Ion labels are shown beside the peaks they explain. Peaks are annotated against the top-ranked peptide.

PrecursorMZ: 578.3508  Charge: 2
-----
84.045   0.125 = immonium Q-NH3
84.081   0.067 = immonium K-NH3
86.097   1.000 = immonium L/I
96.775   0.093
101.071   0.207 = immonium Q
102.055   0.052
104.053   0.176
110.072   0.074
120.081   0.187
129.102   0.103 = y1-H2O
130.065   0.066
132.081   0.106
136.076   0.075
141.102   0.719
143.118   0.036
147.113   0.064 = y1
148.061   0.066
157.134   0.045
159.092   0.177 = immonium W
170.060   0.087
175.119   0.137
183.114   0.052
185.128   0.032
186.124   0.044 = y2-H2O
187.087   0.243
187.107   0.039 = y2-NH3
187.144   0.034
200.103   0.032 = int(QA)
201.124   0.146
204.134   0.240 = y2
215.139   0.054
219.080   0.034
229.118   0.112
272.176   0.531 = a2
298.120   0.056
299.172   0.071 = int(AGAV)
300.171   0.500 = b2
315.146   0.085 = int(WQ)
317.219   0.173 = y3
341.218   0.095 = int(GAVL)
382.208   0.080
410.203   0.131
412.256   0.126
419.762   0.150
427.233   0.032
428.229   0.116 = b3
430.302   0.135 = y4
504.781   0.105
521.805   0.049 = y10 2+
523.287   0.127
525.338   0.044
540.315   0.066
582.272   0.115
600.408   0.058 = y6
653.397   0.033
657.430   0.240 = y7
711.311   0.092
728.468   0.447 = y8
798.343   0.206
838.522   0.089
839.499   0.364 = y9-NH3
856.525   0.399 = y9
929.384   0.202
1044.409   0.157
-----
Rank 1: LWQAGAVLLGK
How sure: 99%
Mods: none
Molecular formula: C55H90N14O13
Theoretical neutral mass: 1154.6812 Da
Intensity explained: 55%
Bonds covered: 9 of 10
Precursor neutral mass: 1154.687 Da
Order taken from the database: A6-V7
Looks chimeric with: LDMSEFMER, 2+, precursor 579.25. Ions: y1 175.119, b2 229.118, y4 582.272, y5 711.311, y6 798.343, y7 929.384, y8 1044.409

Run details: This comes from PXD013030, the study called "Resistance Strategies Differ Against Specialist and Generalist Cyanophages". Experimental condition: organism: Synechococcus; treatment: cyanophage infection. The peptides result from digestion with trypsin. Spectra were recorded on Q Exactive using HCD fragmentation.